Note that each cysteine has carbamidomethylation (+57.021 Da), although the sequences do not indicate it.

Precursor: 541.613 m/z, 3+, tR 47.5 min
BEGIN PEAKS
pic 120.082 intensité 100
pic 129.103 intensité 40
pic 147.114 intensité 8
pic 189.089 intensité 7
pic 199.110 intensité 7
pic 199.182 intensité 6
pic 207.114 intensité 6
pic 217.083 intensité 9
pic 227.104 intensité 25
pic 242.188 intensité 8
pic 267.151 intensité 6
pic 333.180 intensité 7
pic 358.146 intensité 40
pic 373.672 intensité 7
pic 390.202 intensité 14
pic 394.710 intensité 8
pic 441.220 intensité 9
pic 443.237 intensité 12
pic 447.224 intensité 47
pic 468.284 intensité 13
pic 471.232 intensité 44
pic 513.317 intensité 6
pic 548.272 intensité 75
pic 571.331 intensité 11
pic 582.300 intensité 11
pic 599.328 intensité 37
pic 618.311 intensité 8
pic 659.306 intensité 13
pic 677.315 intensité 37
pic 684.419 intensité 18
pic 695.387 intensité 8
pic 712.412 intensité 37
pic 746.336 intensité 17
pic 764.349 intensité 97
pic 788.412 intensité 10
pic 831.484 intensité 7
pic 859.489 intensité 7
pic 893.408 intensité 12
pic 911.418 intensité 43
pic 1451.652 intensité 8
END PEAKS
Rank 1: KIPEMLFSETGGGEK, confident, 99%
Monoisotopic mass: 1621.8022 Da | Intensity explained: 91% | Bond coverage: 11 of 14 | Protein match: Cytoplasmic dynein 2 heavy chain 1 (DYNC2H1, Q8NCM8)
Peak labels: 120.082 imm. F, 129.103 y1-H2O, 147.114 y1, 189.089 int(SE-CO), 199.110 int(PE-CO), 217.083 int(SE), 227.104 int(PE), 242.188 b2, 333.180 y3, 358.146 int(PEM), 373.672 y8-H2O^2+, 390.202 y4, 447.224 y5, 468.284 b4, 471.232 int(IPEM), 548.272 y6, 571.331 a5, 582.300 b5-NH3, 599.328 b5, 659.306 y7-H2O, 677.315 y7, 684.419 a6, 695.387 b6-NH3, 712.412 b6, 746.336 y8-H2O, 764.349 y8, 831.484 a7, 859.489 b7, 893.408 y9-H2O, 911.418 y9

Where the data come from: The biological material was derived from Homo sapiens. Proteins were subjected to digestion with trypsin. Note that fragmentation was by HCD.